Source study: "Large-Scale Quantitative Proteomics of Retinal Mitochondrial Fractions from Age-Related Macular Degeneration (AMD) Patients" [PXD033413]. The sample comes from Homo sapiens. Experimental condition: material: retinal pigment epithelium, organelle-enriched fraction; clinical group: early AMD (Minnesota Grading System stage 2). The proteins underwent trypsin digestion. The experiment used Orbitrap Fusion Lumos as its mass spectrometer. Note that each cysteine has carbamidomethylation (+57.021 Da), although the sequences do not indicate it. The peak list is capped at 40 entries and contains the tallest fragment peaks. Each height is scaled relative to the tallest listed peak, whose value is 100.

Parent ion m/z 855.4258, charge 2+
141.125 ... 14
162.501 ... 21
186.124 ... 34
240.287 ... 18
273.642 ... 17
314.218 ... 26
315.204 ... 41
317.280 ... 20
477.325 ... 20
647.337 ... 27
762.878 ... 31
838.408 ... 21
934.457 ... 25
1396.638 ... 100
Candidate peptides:
* GKKPSDYTWSSSAPAK (90%)
PTMs: none | Error: -2.9 ppm | Bonds covered: 5 of 15 | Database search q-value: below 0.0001 | Protein: Ankyrin repeat and SOCS box protein 13 (ASB13, Q8WXK3) | Residues: 215-230 | Organism: Homo sapiens | Measured neutral mass: 1708.837 Da | Residues whose order the peaks leave open: G1-K2, P4-Y7, T8-W9, S10-A13, P14-K16
Peak identities:
y3: 315.204
y7: 647.337
y9: 934.457
y13: 1396.638
y14^2+: 762.878
b2: 186.124
b3: 314.218